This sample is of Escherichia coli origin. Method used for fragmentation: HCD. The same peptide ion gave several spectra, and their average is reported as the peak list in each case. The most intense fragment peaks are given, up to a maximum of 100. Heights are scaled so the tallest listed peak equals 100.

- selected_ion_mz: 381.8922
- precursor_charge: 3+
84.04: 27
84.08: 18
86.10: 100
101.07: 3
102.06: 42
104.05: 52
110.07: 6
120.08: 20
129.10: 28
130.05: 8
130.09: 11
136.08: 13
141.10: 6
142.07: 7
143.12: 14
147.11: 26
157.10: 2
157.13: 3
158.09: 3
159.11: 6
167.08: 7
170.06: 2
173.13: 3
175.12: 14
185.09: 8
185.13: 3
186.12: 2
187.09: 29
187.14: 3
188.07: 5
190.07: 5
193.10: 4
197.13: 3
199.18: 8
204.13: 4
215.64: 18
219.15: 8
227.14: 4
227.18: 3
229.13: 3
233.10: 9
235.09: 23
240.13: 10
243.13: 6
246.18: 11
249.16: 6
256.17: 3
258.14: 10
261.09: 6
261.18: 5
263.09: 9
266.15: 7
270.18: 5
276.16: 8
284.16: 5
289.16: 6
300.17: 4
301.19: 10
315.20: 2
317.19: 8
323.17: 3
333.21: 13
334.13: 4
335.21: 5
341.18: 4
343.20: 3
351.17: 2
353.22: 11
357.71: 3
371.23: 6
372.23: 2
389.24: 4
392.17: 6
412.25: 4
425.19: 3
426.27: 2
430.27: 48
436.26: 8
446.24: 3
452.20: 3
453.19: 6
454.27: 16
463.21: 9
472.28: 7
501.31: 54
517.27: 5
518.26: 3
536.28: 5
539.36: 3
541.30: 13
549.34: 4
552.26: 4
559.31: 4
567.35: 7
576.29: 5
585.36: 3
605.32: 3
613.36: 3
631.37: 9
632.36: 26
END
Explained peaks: 147.11 [y1 +K]; 246.18 [y2 +V]; 333.21 [y3 +S]; 430.27 [y4 +P]; 215.64 [y4^2]; 559.31 [y5 +E]; 258.14 [b2 +EK]; 371.23 [b3 +L]; 472.28 [b4 +T]; 585.36 [b5 +I]; 357.71 [b6^2 +E]; 129.10 [y1-18]; 130.09 [y1-17]; 315.20 [y3-18]; 412.25 [y4-18]; 541.30 [y5-18]; 240.13 [b2-18]; 353.22 [b3-18]; 454.27 [b4-18]; 567.35 [b5-18]; 102.06 [a1]; 266.15 [int PSV-18]; 284.16 [int PSV]; 84.04 [imm(E-18)]; 84.08 [imm(K-17)]; 86.10 [imm(L/I)]; 372.23 [b3+i]
Putative peptide: EKLTIEPSVK
Reliability: 99%
Mods: none | Bond coverage: 8 of 9 | Source protein: Chain length determinant protein (wzzB, P76372) | Stretches of unproven order: E1-K2